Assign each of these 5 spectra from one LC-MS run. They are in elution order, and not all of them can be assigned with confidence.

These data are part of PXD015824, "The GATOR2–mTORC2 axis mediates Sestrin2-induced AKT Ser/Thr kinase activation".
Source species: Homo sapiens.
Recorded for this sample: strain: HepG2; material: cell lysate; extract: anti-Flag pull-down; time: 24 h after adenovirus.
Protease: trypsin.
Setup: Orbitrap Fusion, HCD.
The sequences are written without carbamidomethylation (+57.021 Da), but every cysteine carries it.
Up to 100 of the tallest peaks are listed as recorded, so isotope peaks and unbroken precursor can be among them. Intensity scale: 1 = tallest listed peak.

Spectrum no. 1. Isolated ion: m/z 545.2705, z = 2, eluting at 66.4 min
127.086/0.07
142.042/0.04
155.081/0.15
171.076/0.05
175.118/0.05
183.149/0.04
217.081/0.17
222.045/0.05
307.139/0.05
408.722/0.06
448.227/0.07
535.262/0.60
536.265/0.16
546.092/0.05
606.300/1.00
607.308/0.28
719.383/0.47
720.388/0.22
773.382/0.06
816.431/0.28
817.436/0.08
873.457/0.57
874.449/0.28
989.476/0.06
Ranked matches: {"TDGPLASSWR": "99%"}
Mass error: +1.3 ppm
Labelled peaks:
127.086 int(GP-CO)
155.081 int(GP)
175.118 y1
217.081 b2
408.722 y7++
448.227 y3
535.262 y4
536.265 y4 13C
606.300 y5
607.308 y5 13C
719.383 y6
720.388 y6 13C
816.431 y7
817.436 y7 13C
873.457 y8

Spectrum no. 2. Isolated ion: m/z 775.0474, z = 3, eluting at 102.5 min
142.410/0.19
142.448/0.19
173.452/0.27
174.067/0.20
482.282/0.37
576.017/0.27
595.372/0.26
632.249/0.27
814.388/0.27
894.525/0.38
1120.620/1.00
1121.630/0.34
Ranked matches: {"HM(+15.99)AEFLQTGGDPEWLLGLHR": "85%"}
Mass error: -0.5 ppm
Labelled peaks:
482.282 y4
595.372 y5
632.249 b5
894.525 y7
1120.620 y9
1121.630 y9 13C

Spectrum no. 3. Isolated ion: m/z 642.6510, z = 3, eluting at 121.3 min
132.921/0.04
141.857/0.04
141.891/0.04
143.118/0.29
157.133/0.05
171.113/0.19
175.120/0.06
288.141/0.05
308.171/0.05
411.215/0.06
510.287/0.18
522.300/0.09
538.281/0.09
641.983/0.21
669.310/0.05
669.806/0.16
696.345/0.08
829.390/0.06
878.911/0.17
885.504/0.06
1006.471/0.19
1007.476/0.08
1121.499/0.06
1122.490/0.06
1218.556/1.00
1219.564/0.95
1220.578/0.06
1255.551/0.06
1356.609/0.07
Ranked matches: {"AVVMGLHPDYFTSFWR": "90%"}
Mass error: +0.9 ppm
Labelled peaks:
143.118 a2
171.113 b2
175.120 y1
308.171 int(GLH)
669.310 y10-H2O++
669.806 y10-NH3++
696.345 y5
1006.471 y7
1007.476 y7 13C
1121.499 y8
1218.556 y9
1219.564 y9 13C

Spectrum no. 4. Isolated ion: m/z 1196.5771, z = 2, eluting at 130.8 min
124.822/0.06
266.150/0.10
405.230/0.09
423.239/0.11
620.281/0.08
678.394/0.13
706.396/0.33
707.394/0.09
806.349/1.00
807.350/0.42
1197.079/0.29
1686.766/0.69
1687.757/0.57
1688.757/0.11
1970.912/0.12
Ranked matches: {"KFFPSVPLFGFFGN(+0.98)GEIGCDR": "60%"}
Labelled peaks:
405.230 b3-H2O
423.239 b3
620.281 y5
706.396 b6
707.394 b6 13C
806.349 y7
807.350 y7 13C
1686.766 y15
1687.757 y15 13C
1688.757 y15 13C2

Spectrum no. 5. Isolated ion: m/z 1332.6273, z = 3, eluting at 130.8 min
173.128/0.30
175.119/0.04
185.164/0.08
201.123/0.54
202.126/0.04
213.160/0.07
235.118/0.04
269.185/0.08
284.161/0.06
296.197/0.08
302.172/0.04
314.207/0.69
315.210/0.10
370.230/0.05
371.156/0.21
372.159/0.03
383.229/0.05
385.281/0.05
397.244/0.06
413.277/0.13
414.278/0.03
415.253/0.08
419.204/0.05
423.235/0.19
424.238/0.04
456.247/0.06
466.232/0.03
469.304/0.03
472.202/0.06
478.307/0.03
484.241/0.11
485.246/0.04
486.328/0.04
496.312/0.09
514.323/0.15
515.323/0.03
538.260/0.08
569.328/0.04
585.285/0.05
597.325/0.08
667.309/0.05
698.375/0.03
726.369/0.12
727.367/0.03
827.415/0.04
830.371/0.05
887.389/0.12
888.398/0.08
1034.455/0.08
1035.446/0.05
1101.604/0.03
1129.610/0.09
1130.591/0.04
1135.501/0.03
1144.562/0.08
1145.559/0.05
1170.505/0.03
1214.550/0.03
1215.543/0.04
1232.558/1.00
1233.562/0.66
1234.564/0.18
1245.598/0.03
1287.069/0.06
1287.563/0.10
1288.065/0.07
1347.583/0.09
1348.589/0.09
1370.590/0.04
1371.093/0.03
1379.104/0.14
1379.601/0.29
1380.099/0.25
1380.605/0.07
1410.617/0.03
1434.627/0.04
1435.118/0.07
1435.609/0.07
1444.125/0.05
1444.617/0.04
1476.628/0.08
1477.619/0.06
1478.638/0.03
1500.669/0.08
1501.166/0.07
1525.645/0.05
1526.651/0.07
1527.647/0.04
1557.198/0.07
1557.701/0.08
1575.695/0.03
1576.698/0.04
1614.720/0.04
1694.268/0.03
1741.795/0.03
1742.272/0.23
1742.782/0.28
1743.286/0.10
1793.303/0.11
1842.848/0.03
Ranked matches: {"SLLVTPSADILEPSPHPDMLCFVEDPTFGYEDFTR": "99%"}
Mass error: -1.1 ppm
Labelled peaks:
173.128 a2
175.119 y1
185.164 int(LV-CO)
201.123 b2
202.126 b2 13C
213.160 int(LV)
235.118 int(PH)
296.197 b3-H2O
314.207 b3
315.210 b3 13C
371.156 int(PSAD)
372.159 int(PSAD) 13C
385.281 a4
413.277 b4
414.278 b4 13C
419.204 int(PSPH)
423.235 y3
424.238 y3 13C
484.241 int(PSADI)
485.246 int(PSADI) 13C
486.328 a5
496.312 b5-H2O
514.323 b5
515.323 b5 13C
538.260 y4
597.325 int(PSADIL)
667.309 y5
830.371 y6
887.389 y7
888.398 y7 13C
1034.455 y8
1135.501 y9
1214.550 y10-H2O
1215.543 y10-NH3
1232.558 y10
1233.562 y10 13C
1234.564 y10 13C2
1287.069 y21++
1287.563 y21++ 13C
1288.065 y21++ 13C2
1347.583 y11
1348.589 y11 13C
1370.590 y23-NH3++
1371.093 y23-NH3++ 13C
1379.104 y23++
1379.601 y23++ 13C
1380.099 y23++ 13C2
1380.605 y23++ 13C3
1434.627 y24-H2O++
1435.118 y24-H2O++ 13C
1435.609 y24-H2O++ 13C2
1476.628 y12
1477.619 y12 13C
1575.695 y13
1576.698 y13 13C
1741.795 y30++